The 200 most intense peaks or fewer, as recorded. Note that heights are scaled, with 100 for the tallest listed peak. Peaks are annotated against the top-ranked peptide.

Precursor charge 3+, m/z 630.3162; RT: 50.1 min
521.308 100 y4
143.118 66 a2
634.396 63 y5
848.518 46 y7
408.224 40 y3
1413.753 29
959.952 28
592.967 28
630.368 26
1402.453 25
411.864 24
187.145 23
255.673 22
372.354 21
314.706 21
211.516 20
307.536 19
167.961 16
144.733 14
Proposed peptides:
1) AVDGQDEYYTLILNFK [probable]
Modified residues: none
Elemental formula: C87H129N19O28
Calculated mass: 1887.9254 Da
Share of listed intensity explained: 50%
Cleavages seen: 4 of 15
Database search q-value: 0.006
Neutral mass: 1887.927 Da
Residues whose order the peaks leave open: A1-Y9, T10-L11, N14-K16

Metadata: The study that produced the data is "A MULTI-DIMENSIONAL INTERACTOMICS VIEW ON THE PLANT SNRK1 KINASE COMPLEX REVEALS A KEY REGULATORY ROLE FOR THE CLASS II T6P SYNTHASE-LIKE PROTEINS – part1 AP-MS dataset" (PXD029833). Taxon: Arabidopsis thaliana. Digestion was done with trypsin.